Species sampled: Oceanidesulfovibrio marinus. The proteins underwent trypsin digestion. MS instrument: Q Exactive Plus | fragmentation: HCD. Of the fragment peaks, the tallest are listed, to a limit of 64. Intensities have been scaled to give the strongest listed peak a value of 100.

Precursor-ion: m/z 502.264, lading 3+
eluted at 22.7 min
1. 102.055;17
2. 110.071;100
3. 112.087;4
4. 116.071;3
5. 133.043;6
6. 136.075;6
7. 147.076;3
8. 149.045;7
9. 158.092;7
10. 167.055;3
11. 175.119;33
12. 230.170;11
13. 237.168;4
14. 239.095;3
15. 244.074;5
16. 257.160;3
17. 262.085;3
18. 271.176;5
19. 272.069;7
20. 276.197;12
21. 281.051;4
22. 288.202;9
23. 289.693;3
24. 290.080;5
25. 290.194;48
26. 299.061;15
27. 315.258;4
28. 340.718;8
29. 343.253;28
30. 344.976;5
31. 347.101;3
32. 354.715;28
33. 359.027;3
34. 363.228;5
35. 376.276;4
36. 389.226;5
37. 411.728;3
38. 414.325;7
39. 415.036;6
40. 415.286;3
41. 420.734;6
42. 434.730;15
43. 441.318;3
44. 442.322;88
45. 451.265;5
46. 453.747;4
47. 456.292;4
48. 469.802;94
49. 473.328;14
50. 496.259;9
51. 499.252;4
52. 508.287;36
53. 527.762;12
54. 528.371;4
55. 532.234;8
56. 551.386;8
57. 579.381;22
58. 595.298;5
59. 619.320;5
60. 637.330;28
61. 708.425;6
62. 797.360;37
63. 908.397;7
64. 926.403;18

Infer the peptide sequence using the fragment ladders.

A precursor at m/z 502.264 with charge 3+ means a neutral mass of 1503.770 Da.

Reading from the C-terminal end, the y series starts at water plus a proton (19.018):
y1 175.119: +156.101 = R
y2 288.202: +113.083 = L/I
y3 451.265: +163.063 = Y
y4 508.287: +57.022 = G
y5 637.330: +129.043 = E
y6 797.360: +160.030 = C(+57.02)
y7 926.403: +129.043 = E
Beyond the last y ion, up to the whole peptide (MH+): 578.37 = unidentified residues

Series: b; read from: N-terminus; start: a proton (1.007):
b1 343.253: +342.246 = L/I with the terminal +229.16
b2 442.322: +99.069 = V
b3 579.381: +137.059 = H
b4 708.425: +129.044 = E

[TMT6plex]-LVHEC[Carbamidomethyl]EGYLR is the matched peptide, and its calculated mass is 1503.771 Da. The mass differences alone cannot distinguish L from I.

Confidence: 99%
Ions assigned:
y1 +R: 175.119
y2 +L: 288.202
y3 +Y: 451.265
y4 +G: 508.287
y5 +E: 637.330
y6 +C[Carbamidomethyl]: 797.360
y7 +E: 926.403
y8^2 +H: 532.234
b1 +[TMT6plex]-L: 343.253
b2 +V: 442.322
b3 +H: 579.381
b3^2: 290.194
b4 +E: 708.425
b4^2: 354.715
b5^2 +C[Carbamidomethyl]: 434.730
b6^2 +E: 499.252
b7^2 +G: 527.762
y1-17: 158.092
y2-17: 271.176
y5-18: 619.320
y7-18: 908.397
a1: 315.258
a2: 414.325
a3: 551.386
precursor-18^3: 496.259
EC[Carbamidomethyl]-28 internal: 262.085
EC[Carbamidomethyl]-18 internal: 272.069
EC[Carbamidomethyl] internal: 290.080
C[Carbamidomethyl]EG internal: 347.101
imm E: 102.055
imm H: 110.071
imm R-17: 112.087
imm C(cam): 133.043
imm Y: 136.075
whole tag: 230.170